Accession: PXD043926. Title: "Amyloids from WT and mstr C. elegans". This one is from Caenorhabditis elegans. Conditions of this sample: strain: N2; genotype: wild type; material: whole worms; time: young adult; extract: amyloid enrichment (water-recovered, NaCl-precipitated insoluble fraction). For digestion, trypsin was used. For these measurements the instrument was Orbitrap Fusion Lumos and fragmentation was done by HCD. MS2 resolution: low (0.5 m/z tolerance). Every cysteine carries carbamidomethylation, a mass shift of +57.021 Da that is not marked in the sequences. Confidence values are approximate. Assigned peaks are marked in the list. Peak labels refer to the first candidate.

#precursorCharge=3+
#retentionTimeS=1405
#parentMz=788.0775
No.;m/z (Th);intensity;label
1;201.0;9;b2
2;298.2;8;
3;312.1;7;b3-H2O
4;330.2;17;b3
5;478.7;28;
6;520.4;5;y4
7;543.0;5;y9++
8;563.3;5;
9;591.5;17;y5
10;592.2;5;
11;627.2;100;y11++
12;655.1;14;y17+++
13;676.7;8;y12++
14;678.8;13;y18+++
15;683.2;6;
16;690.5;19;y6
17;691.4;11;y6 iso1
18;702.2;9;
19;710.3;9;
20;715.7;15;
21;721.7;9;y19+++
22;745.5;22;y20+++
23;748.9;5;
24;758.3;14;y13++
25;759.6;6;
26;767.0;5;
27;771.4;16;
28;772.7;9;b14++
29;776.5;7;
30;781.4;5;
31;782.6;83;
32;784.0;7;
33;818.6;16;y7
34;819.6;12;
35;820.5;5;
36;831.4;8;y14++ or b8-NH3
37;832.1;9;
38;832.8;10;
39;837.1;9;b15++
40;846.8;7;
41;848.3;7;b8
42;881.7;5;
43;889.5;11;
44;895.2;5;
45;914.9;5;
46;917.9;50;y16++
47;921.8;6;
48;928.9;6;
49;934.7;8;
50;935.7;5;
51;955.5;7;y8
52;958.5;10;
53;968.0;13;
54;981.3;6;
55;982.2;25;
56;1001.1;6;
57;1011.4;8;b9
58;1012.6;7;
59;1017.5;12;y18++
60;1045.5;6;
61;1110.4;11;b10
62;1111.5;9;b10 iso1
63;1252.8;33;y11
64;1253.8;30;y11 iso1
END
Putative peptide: EAEAKGDFYVPAEHKVAFVVR, 99%
Formula: C109H164N28O31 | Theoretical neutral mass: 2361.2117 Da | Intensity explained: 55% | Protein: Large ribosomal subunit protein uL30 (rpl-7, O01802) | Residues: 70-90 | Taxon: Caenorhabditis elegans | Neutral mass: 2361.211 Da